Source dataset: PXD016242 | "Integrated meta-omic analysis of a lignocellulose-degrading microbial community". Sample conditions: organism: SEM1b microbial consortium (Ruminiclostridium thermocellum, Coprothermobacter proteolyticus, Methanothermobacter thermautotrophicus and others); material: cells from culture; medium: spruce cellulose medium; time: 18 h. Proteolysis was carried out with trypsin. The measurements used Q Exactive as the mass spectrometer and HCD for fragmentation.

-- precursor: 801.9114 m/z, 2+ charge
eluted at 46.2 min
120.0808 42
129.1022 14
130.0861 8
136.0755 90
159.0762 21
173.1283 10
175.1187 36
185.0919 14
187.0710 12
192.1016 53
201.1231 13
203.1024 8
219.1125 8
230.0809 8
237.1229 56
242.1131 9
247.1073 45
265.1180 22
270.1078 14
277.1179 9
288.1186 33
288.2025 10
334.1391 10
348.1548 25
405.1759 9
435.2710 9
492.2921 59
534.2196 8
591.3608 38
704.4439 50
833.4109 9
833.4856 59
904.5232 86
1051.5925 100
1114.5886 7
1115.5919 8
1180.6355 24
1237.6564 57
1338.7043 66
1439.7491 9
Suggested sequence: YTTGEFAELVGFIR
Certainty: high, 99%
PTMs: none; Monoisotopic mass: 1601.8090 Da; Backbone bonds with an ion: 13 of 13; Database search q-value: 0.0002; Protein: tRNA-2-methylthio-N(6)-dimethylallyladenosine synthase (miaB, B5Y8R7); Taxon: Coprothermobacter proteolyticus; Order taken from the database: none
Fragment annotation:
120.0808 → F immonium
136.0755 → Y immonium
159.0762 → int(TG)
175.1187 → y1
185.0919 → int(TT-H2O)
187.0710 → int(GE)
203.1024 → int(TT)
219.1125 → int(FA)
237.1229 → a2
247.1073 → b2-H2O
265.1180 → b2
270.1078 → int(TGE-H2O)
277.1179 → int(EF)
288.1186 → int(TGE)
288.2025 → y2
334.1391 → int(GEF)
348.1548 → b3-H2O
405.1759 → b4-H2O
435.2710 → y3
492.2921 → y4
534.2196 → b5-H2O
591.3608 → y5
704.4439 → y6
833.4856 → y7
904.5232 → y8
1051.5925 → y9
1180.6355 → y10
1237.6564 → y11
1338.7043 → y12
1439.7491 → y13